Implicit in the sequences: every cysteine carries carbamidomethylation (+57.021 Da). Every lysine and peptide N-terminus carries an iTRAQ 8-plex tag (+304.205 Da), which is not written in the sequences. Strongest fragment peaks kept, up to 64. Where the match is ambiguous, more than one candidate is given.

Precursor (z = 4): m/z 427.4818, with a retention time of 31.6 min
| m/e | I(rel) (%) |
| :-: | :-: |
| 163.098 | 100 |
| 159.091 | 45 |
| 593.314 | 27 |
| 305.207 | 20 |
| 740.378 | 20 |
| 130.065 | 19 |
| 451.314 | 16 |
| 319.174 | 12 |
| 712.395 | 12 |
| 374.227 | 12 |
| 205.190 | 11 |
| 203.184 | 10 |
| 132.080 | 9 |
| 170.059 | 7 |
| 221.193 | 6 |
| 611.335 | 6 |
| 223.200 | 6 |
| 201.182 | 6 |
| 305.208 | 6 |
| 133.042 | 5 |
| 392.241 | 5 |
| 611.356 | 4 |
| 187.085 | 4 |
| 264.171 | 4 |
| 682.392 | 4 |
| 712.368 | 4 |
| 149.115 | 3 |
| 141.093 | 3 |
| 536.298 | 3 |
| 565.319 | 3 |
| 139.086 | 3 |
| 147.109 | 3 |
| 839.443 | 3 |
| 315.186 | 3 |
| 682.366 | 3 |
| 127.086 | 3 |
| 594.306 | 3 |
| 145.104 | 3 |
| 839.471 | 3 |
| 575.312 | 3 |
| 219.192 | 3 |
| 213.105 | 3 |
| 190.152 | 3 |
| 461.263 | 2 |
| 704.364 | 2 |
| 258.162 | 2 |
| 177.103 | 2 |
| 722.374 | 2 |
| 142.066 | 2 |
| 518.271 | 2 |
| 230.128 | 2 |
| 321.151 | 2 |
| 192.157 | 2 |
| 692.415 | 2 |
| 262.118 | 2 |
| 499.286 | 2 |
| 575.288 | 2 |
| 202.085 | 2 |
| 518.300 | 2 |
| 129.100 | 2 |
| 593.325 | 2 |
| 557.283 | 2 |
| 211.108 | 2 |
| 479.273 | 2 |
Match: SSGGFVWACK [0.99]
Mods: only the fixed ones; Theoretical neutral mass: 1705.9071 Da; Mass error: -5.3 ppm; Cleavages seen: 9 of 9; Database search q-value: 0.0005; Protein match: Isocitrate dehydrogenase [NADP] (IDH2, A0ABI7YM89); Neutral mass: 1705.898 Da; Residues whose order the peaks leave open: none
Fragment ions: {"immonium C(cam)": 133.042, "immonium W": 159.091, "int GGF": 262.118, "tag ion": 305.208, "b1+": 392.241, "y1+": 451.314, "b2-H2O+": 461.263, "b2+": 479.273, "b3+": 536.298, "a4+": 565.319, "b4-H2O+": 575.312, "b4+": 593.325, "y2-NH3+": 594.306, "y2+": 611.356, "y3+": 682.392, "b5-H2O+": 722.374, "b5+": 740.378, "b6+": 839.443}

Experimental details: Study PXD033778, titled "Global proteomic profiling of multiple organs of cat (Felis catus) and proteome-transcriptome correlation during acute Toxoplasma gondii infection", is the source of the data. The analysed material came from Felis catus. Conditions of this sample: time: 7 days post-infection. The proteins were cleaved with trypsin. The mass spectrometer used for acquisition was TripleTOF 5600.